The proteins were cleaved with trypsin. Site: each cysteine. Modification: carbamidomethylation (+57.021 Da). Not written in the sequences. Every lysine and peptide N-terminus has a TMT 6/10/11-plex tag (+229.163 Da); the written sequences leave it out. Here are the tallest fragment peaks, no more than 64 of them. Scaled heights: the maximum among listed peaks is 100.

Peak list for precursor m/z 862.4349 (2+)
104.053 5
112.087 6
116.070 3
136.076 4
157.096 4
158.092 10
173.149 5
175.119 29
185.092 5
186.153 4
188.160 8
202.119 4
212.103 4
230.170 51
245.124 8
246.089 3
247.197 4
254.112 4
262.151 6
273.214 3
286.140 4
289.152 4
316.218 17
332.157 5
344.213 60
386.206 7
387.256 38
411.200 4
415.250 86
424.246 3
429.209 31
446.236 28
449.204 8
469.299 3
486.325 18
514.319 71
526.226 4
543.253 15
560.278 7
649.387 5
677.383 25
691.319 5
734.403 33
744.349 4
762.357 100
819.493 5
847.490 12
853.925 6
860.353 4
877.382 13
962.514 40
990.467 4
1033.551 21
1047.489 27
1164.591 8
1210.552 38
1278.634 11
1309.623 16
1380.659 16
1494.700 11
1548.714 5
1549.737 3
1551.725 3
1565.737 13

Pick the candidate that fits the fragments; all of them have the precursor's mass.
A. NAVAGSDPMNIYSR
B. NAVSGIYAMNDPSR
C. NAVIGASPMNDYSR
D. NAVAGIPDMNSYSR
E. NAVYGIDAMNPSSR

The answer is E.

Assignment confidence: near certain
Peak annotations:
- 762.357: y7
- 415.250: b2
- 514.319: b3
- 344.213: b1
- 230.170: whole tag
- 962.514: b7
- 1210.552: y11
- 387.256: a2
- 734.403: b5
- 429.209: y4-NH3
- 175.119: y1
- 446.236: y4
- 1047.489: y10
- 677.383: b4
- 1033.551: b8
- 486.325: a3
- 316.218: a1
- 1309.623: y12
- 1380.659: y13
- 543.253: y5-NH3
- 877.382: y8
- 847.490: b6
- 1278.634: b10
- 158.092: y1-NH3
- 1164.591: b9
- 449.204: internal YGID
- 245.124: y2-NH3
- 560.278: y5
- 853.925: p-NH3 2+
- 262.151: y2
- 112.087: immonium R-NH3
- 332.157: y3-NH3
- 691.319: y6
- 185.092: internal PS
- 104.053: immonium M
- 819.493: a6
- 649.387: a4
- 744.349: y7-H2O
- 157.096: internal PS-CO
- 286.140: internal GID
- 212.103: internal NP
- 136.076: immonium Y
- 990.467: y9
- 860.353: y8-NH3
- 246.089: internal MN